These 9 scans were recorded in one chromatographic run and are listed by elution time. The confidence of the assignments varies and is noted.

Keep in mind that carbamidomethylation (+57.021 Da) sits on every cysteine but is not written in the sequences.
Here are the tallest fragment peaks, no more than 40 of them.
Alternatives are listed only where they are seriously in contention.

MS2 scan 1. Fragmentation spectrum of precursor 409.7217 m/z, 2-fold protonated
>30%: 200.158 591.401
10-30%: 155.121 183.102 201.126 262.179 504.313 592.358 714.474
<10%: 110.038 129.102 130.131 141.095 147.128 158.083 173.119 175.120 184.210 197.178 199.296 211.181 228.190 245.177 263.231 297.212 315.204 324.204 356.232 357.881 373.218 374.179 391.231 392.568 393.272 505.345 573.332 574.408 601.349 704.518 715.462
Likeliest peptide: NISIESR
Assignment confidence: 60%
Next best: none
Explained peaks: 175.120 y1

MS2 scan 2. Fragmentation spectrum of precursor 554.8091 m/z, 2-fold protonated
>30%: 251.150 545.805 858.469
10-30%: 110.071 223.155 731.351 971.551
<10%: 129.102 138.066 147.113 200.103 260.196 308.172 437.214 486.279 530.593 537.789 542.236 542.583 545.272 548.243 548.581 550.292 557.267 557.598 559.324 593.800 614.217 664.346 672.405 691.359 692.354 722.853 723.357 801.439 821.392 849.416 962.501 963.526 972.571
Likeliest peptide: HLGELNGQLK
Assignment confidence: 99%
Next best: none
Intensity explained: 79%
Explained peaks: 858.469 y8, 251.150 b2, 545.805 parent-H2O++, 971.551 y9, 223.155 a2, 110.071 imm. H, 962.501 b9, 849.416 b8, 672.405 y6, 147.113 y1, 260.196 y2, 437.214 b4, 486.279 y9++, 801.439 y7, 559.324 y5, 129.102 y1-H2O, 550.292 b5, 664.346 b6, 308.172 b3

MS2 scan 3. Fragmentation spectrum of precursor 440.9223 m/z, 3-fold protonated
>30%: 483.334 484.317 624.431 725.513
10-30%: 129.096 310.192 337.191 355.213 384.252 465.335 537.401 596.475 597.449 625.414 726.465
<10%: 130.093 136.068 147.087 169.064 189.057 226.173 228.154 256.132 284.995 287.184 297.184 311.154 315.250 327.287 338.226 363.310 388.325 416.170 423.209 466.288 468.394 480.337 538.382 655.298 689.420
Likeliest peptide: unknown

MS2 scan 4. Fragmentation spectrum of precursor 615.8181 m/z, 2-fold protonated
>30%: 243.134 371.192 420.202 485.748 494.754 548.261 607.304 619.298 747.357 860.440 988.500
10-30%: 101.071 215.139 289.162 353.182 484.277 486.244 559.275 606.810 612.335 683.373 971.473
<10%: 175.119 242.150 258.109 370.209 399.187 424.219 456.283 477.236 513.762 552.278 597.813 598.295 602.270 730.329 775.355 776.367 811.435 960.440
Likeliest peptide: LEQLQAQMNR
Assignment confidence: 99%
Next best: none
Intensity explained: 89%
Explained peaks: 619.298 y5, 747.357 y6, 371.192 b3, 860.440 y7, 494.754 y8++, 988.500 y8, 243.134 b2, 548.261 y4, 607.304 parent-NH3++, 420.202 y3, 215.139 a2, 484.277 b4, 486.244 y8-NH3++, 612.335 b5, 289.162 y2, 353.182 b3-H2O, 606.810 parent-H2O++, 971.473 y8-NH3, 101.071 imm. Q, 683.373 b6, 559.275 y9++, 730.329 y6-NH3, 175.119 y1, 456.283 a4, 242.150 int QL, 370.209 int QLQ, 602.270 y5-NH3, 258.109 int EQ, 811.435 b7

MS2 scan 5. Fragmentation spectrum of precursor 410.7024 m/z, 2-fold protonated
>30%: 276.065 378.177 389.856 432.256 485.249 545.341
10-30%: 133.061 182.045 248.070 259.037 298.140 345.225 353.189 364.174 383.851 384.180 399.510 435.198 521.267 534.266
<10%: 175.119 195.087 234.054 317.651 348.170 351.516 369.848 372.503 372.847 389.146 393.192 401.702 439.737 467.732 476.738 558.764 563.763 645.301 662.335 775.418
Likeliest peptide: DCLSGLR
Assignment confidence: 99%
Next best: none
Intensity explained: 44%
Explained peaks: 545.341 y5, 432.256 y4, 276.065 b2, 345.225 y3, 248.070 a2, 353.189 y6++, 389.146 b3, 175.119 y1, 401.702 parent-H2O++

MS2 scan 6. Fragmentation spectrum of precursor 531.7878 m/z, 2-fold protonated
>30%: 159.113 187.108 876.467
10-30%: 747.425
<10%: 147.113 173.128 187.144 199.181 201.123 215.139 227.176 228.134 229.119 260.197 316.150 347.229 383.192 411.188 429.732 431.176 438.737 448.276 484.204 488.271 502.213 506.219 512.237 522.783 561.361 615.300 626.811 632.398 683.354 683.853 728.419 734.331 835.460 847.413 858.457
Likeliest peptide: SVEDALTSLK
Assignment confidence: 99%
Next best: none
Intensity explained: 90%
Explained peaks: 876.467 y8, 159.113 a2, 187.108 b2, 747.425 y7, 448.276 y4, 632.398 y6, 561.361 y5, 858.457 y8-H2O, 215.139 int LT, 187.144 int LT-CO, 347.229 y3, 316.150 b3, 488.271 y9++, 522.783 parent-H2O++, 438.737 y8++, 147.113 y1, 429.732 y8-H2O++, 431.176 b4, 484.204 b5-H2O, 502.213 b5, 201.123 int SL, 229.119 int VE, 260.197 y2, 615.300 b6, 173.128 int SL-CO

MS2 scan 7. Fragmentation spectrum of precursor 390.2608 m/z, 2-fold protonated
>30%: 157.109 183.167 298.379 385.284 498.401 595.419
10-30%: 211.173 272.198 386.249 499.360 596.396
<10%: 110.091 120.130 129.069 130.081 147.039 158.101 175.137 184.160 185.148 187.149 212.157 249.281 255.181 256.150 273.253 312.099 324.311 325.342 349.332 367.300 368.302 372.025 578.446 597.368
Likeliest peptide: AIPLLPR
Assignment confidence: 60%
Next best: none
Explained peaks: 157.109 y1-H2O

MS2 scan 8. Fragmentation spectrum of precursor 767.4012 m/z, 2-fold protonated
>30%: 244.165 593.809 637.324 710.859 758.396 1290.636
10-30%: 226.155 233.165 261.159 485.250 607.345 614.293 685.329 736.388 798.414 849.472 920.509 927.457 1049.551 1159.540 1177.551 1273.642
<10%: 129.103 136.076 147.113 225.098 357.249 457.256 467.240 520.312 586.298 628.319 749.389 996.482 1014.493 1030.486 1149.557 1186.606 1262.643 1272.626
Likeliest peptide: IFSHEALESYLPK
Assignment confidence: 99%
Next best: none
Intensity explained: 99%
Explained peaks: 244.165 y2, 637.324 y11++, 1290.636 b11, 758.396 parent-H2O++, 593.809 y10++, 710.859 y12++, 1049.551 y9, 920.509 y8, 614.293 b5, 1273.642 y11, 1159.540 b10-H2O, 1177.551 b10, 685.329 b6, 927.457 b8, 849.472 y7, 233.165 a2, 736.388 y6, 798.414 b7, 607.345 y5, 485.250 b4, 226.155 y2-H2O, 261.159 b2, 1014.493 b9, 357.249 y3, 1186.606 y10, 457.256 a4, 996.482 b9-H2O, 147.113 y1, 129.103 y1-H2O, 628.319 y11-H2O++, 586.298 a5, 520.312 y4, 225.098 int SH, 136.076 imm. Y, 1149.557 a10, 1272.626 b11-H2O, 467.240 b4-H2O, 1262.643 a11

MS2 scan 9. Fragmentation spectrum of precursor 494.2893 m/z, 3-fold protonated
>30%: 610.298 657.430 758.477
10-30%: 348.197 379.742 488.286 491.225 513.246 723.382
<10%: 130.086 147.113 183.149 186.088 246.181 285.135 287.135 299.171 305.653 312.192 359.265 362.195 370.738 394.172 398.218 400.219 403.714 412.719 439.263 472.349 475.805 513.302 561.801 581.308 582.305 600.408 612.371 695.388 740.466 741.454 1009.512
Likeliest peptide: FHIDPITGQIIVK
Assignment confidence: 99%
Next best: none
Intensity explained: 87%
Explained peaks: 758.477 y7, 610.298 b5, 657.430 y6, 513.246 b4, 488.286 parent-H2O+++, 723.382 b6, 379.742 y7++, 412.719 b7++, 305.653 b5++, 475.805 y9-H2O++, 285.135 b2, 472.349 y4, 600.408 y5, 147.113 y1, 246.181 y2, 359.265 y3, 400.219 int ITGQ, 398.218 b3, 287.135 int TGQ, 582.305 a5, 1009.512 b9, 695.388 a6, 362.195 b6++, 561.801 b10++, 403.714 b7-H2O++, 130.086 y1-NH3, 312.192 int PIT, 740.466 y7-H2O, 299.171 int GQI, 741.454 y7-NH3, 370.738 y7-H2O++, 186.088 int GQ

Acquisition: Sample conditions: run type: standard. Peptides were fragmented with HCD. Source: synthetic peptides.